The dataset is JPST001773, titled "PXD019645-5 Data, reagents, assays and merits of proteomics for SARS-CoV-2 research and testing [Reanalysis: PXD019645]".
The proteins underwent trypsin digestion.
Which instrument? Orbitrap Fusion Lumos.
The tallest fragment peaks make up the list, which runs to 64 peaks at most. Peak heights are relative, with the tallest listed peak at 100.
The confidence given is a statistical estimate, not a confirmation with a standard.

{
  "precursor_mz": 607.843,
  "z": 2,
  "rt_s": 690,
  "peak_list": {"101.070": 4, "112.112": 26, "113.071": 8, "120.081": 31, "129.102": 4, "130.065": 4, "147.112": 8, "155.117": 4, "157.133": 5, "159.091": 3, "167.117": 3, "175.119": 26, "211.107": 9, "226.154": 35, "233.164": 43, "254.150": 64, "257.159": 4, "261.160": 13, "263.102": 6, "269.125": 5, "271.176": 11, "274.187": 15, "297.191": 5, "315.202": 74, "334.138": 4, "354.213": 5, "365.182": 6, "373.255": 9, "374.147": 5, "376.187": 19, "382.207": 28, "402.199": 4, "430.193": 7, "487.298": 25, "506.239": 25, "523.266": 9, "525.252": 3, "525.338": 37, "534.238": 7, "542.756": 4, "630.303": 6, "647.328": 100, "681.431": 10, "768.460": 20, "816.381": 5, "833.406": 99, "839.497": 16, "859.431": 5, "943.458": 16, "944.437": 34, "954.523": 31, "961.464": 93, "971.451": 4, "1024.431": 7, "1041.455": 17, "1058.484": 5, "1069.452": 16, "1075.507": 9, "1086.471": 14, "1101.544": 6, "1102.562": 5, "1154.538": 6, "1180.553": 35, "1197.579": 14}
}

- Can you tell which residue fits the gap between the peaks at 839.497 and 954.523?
  Observed 115.026, residue mass 115.027, matched to aspartate (D).

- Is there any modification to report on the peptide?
  No.

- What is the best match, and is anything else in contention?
  LFDASGVPIPAK (0.99)

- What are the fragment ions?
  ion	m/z
imm(F)	120.081
y1-18	129.102
y1	147.112
a2	233.164
internal GVP	254.150
b2	261.160
y3-18	297.191
y3	315.202
internal FDA	334.138
b3	376.187
y5	525.338
y7	681.431
y8	768.460
y9	839.497
y10	954.523